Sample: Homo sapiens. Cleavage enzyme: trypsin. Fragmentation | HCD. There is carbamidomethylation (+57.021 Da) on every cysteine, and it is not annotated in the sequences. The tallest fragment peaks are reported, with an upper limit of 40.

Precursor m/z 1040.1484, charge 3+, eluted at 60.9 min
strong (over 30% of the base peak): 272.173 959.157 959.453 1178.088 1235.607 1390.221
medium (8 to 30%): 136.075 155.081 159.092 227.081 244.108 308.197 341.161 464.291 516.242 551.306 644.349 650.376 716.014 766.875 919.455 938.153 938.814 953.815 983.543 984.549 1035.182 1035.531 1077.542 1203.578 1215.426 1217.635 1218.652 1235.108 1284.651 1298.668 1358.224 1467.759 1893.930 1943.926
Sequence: WGPPLVDGGSPISCYSVEM[Oxidation]SPIEKDEPR (confidence 0.90)
Chemical formula: C136H208N34O46S2 | Theoretical neutral mass: 3117.4423 Da | Cleavages seen: 9 of 27 | Source protein: Fibronectin type-III domain-containing protein 3A (FNDC3A, Q9Y2H6) | Location: 683-710 | Protein's organism: Homo sapiens | Neutral mass: 3117.423 Da
Labelled peaks:
| m/z | ion |
|---|---|
| 136.075 | Imm-Y |
| 159.092 | Imm-W |
| 244.108 | b2 |
| 272.173 | y2 |
| 308.197 | internal-PPL |
| 341.161 | b3 |
| 516.242 | y4 |
| 551.306 | b5 |
| 644.349 | y5 |
| 650.376 | b6 |
| 766.875 | y13++ |
| 983.543 | y8 |
| 984.549 | y8 isotope |